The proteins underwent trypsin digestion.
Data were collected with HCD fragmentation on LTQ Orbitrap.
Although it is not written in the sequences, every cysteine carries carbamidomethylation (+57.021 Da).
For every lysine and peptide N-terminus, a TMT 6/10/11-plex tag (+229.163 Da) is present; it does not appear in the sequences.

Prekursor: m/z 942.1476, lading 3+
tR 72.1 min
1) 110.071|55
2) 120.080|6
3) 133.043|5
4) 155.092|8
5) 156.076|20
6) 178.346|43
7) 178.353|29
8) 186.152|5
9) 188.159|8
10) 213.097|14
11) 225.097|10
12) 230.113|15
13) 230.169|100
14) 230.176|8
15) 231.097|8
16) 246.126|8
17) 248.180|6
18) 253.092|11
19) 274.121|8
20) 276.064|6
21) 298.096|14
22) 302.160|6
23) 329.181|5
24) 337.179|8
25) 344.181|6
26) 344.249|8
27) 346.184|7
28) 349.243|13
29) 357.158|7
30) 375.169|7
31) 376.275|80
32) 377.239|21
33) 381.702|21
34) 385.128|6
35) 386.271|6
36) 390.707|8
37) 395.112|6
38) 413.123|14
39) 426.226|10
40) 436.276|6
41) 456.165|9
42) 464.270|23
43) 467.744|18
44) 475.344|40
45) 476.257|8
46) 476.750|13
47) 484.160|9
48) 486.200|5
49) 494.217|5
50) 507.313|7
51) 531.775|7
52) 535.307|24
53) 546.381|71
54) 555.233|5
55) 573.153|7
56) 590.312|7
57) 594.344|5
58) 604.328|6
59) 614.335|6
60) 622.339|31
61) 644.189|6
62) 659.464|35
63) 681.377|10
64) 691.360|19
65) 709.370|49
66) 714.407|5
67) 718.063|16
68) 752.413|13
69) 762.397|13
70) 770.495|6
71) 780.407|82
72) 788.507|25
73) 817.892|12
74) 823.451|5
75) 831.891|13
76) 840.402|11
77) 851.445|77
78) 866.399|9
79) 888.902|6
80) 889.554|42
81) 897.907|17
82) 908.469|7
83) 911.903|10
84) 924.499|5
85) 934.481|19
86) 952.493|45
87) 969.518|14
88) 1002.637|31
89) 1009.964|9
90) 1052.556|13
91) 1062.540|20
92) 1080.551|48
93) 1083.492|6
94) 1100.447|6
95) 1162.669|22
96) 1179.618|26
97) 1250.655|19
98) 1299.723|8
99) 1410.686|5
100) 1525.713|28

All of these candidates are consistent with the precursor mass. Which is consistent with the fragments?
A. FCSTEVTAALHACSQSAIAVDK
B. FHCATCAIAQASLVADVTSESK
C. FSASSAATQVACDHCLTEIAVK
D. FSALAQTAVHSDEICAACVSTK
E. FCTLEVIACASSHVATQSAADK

The answer is C.

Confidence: very high, 99%
Fragment annotation: 230.169 is cleaved tag; 780.407 is b6; 376.275 is y1; 851.445 is b7; 546.381 is y3; 110.071 is immonium H; 709.370 is b5; 1080.551 is b9; 952.493 is b8; 889.554 is y6; 475.344 is y2; 659.464 is y4; 1002.637 is y7; 622.339 is b4; 1525.713 is b13; 1179.618 is b10; 788.507 is y5; 535.307 is b3; 464.270 is b2; 1162.669 is y8; 377.239 is b1; 1062.540 is b9-H2O; 1250.655 is b11; 691.360 is b5-H2O; 934.481 is b8-H2O; 230.113 is TQ internal; 298.096 is HC internal; 413.123 is CDH internal; 831.891 is b14²⁺; 1052.556 is a9; 762.397 is b6-H2O; 752.413 is a6; 349.243 is a1; 253.092 is DH internal; 225.097 is DH-CO internal; 681.377 is a5; 911.903 is b15²⁺; 484.160 is ACDH internal; 1009.964 is b17-H2O²⁺; 231.097 is TE internal; 1299.723 is y9; 246.126 is CL-CO internal; 274.121 is CL internal; 375.169 is CLT internal; 507.313 is a3; 573.153 is CDHC internal; 357.158 is CLT-H2O internal; 436.276 is a2; 344.181 is LTE internal; 1083.492 is b18²⁺; 276.064 is CD internal; 604.328 is b4-H2O; 120.080 is immonium F; 770.495 is y5-H2O; 329.181 is TQV internal; 133.043 is immonium C(cam); 594.344 is a4; 924.499 is a8; 823.451 is a7; 1410.686 is b12